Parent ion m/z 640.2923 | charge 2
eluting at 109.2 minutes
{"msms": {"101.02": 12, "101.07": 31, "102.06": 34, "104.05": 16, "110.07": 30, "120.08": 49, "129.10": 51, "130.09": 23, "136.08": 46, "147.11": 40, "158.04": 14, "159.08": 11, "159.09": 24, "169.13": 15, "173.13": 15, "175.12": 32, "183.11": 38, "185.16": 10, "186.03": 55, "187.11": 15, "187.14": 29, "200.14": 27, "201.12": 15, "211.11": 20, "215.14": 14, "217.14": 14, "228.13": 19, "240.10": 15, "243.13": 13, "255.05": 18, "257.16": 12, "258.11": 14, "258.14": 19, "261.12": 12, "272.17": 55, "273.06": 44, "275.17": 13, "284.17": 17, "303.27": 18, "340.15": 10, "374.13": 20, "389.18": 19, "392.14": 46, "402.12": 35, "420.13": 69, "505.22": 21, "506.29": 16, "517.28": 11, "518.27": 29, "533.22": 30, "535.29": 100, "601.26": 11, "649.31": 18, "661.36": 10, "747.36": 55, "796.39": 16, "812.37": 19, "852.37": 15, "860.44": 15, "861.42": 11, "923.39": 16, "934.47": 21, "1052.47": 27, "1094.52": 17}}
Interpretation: [Gln->pyro-Glu]-QVEQYMSFHK
Conf.: confident
Mass error: -0.2 ppm; Matched intensity: 29%; Bonds covered: 7 of 9; Observed mass: 1278.570 Da
Peaks accounted for:
m/z 147.11: y_1 +K
m/z 284.17: y_2 +H
m/z 518.27: y_4 +SF
m/z 649.31: y_5 +M
m/z 812.37: y_6 +Y
m/z 211.11: b_2 +[Gln->pyro-Glu]-QV
m/z 340.15: b_3 +E
m/z 129.10: y_1-H2O
m/z 130.09: y_1-NH3
m/z 183.11: a_2
m/z 101.07: immonium Q
m/z 102.06: immonium E
m/z 104.05: immonium M
m/z 110.07: immonium H
m/z 120.08: immonium F
m/z 136.08: immonium Y

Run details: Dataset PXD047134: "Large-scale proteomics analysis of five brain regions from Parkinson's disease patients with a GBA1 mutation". Organism(s): Homo sapiens. Experimental condition: material: brain tissue; clinical group: control. Proteolysis: trypsin. How were the spectra acquired? On Q Exactive HF, using HCD.